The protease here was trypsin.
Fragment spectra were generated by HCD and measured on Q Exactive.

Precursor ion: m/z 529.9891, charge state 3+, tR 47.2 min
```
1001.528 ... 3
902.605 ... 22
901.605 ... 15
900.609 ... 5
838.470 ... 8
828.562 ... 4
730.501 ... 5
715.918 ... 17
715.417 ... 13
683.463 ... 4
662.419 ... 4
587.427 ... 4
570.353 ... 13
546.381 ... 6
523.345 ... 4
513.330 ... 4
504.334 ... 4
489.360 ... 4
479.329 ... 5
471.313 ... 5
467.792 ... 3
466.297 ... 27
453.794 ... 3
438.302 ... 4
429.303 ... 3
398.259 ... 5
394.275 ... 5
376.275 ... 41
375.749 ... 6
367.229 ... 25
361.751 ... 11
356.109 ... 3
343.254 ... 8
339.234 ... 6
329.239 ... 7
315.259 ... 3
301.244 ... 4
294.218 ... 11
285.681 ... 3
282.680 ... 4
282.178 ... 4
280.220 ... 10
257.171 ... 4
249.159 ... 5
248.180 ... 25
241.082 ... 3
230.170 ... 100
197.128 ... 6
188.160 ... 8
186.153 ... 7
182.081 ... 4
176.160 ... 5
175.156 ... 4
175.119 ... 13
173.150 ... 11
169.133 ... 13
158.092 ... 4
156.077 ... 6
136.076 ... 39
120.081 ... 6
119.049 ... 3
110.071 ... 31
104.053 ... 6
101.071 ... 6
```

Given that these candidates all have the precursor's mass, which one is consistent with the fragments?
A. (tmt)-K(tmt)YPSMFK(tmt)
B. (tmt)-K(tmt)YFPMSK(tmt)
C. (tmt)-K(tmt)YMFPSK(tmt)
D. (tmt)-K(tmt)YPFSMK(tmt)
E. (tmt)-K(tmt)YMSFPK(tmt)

A, which is (tmt)-K(tmt)YPSMFK(tmt).

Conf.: high, 95%
Annotation:
  104.05 Imm-M
  120.08 Imm-F
  136.08 Imm-Y
  230.17 whole tag
  294.22 b1++
  375.75 b2++
  376.28 y1
  467.79 b4++
  523.35 y2
  587.43 b1
  838.47 y5
  1001.53 y6